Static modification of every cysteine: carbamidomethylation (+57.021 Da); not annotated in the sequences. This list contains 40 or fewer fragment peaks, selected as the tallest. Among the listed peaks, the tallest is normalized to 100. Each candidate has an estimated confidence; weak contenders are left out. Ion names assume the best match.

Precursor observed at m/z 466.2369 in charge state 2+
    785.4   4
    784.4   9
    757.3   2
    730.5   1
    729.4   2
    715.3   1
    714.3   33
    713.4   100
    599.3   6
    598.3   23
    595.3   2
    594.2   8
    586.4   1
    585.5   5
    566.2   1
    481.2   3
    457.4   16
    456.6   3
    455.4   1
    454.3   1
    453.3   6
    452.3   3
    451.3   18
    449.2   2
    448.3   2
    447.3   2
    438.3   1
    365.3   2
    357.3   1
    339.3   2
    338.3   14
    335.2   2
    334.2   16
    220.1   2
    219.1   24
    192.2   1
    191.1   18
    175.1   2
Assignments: 175.1 y1+ +R; 338.3 y2+ +Y; 451.3 y3+ +L; 598.3 y4+ +F; 713.4 y5+ +D; 784.4 y6+ +A; 219.1 b2+ +FA; 334.2 b3+ +D; 481.2 b4+ +F; 594.2 b5+ +L; 757.3 b6+ +Y; 191.1 a2+; 453.3 a4+; 729.4 a6+; 457.4 p-H2O++; 452.3 y3+ isotope; 595.3 b5+ isotope; 599.3 y4+ isotope; 714.3 y5+ isotope; 785.4 y6+ isotope
Peptide candidates: {"FADFLYR": "99%"}
Elemental formula: C46H62N10O11 | Precursor error: -0.8 ppm | Explained intensity: 90% | Bonds covered: 6 of 6 | Measured neutral mass: 930.459 Da | Order taken from the database: none

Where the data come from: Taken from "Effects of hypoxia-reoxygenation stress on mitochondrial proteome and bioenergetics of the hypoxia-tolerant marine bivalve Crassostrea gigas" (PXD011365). The sample is from Magallana gigas. Digestion: trypsin. Low-resolution MS/MS; allow 0.5 m/z on fragment masses.